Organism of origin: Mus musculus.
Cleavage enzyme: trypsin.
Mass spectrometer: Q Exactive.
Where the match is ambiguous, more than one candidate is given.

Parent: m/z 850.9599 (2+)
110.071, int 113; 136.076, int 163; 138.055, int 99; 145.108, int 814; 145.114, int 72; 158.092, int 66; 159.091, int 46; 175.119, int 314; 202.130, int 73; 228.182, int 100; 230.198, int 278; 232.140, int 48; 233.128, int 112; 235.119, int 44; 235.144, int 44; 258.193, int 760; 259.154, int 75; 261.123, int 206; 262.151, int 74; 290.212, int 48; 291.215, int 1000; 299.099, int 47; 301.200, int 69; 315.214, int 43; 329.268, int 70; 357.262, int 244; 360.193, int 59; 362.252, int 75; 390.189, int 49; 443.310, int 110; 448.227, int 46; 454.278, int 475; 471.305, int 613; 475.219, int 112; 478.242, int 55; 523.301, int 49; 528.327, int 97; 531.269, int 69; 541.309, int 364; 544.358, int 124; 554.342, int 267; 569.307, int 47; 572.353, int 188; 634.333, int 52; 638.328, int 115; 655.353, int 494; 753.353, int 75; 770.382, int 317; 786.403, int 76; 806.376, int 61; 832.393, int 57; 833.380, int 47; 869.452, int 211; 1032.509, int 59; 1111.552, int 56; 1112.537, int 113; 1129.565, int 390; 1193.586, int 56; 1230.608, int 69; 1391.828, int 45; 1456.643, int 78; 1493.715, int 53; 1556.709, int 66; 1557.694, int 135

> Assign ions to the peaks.
291.215  y1
145.108  whole tag
258.193  b1
471.305  b3
655.353  y4
454.278  y2
1129.565  y8
541.309  y3
770.382  y5
230.198  a1
554.342  b4-H2O
357.262  b2
869.452  y6
261.123  int. PY
572.353  b4
136.076  imm(Y)
544.358  a4
638.328  y4-NH3
1112.537  y8-NH3
233.128  int. PY-CO
475.219  int. PYVD
443.310  a3
753.353  y5-NH3
329.268  a2
1230.608  y9
360.193  int. PYV
1032.509  y7
1111.552  y8-H2O
523.301  y3-H2O

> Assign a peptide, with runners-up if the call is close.
[+144.1021]-LVNTPYVDNSYK[+144.1021], 0.99

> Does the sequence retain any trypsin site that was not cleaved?
Zero missed sites.

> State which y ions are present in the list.
y1, y2, y3, y4, y5, y6, y7, y8 and y9.

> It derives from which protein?
Serine beta-lactamase-like protein LACTB, mitochondrial (Lactb, Q9EP89), residues 387 to 398.